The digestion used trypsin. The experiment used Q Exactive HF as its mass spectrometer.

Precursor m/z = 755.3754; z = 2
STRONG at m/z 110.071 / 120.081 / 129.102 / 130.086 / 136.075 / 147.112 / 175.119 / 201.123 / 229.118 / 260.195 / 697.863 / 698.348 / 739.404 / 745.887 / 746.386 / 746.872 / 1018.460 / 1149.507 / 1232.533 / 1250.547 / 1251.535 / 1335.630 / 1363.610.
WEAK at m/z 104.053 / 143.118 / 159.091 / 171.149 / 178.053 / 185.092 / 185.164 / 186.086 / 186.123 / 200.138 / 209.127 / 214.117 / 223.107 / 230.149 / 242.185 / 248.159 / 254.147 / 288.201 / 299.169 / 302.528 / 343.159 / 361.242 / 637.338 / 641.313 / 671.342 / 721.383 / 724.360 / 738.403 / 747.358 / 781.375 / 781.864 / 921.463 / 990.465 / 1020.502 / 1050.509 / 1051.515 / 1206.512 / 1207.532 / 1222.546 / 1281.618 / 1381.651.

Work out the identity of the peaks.
147.112 = y1+ +K, 260.195 = y2+ +L, 361.242 = y3+ +T, 1020.502 = y9+, 1281.618 = y11+ +NF, 641.313 = y11++, 697.863 = y12++ +L, 229.118 = b2+ +DL, 343.159 = b3+ +N, 1018.460 = b9+, 1149.507 = b10+ +M, 1250.547 = b11+ +T, 1363.610 = b12+ +L, 129.102 = y1-H2O+, 130.086 = y1-NH3+, 242.185 = y2-H2O+, 1232.533 = b11-H2O+, 201.123 = a2+, 990.465 = a9+, 1222.546 = a11+, 1335.630 = a12+, 746.872 = precursor-NH3++, 104.053 = imm M, 120.081 = imm F

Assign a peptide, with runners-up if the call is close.
1) DLNFERGGEMTLK 0.99

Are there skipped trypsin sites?
1 skipped, after R6.

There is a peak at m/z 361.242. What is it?
m/z 361.242 is y3+: the last 3 residues (TLK), charge 1+.

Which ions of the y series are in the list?
y1, y2, y3, y9, y11 and y12.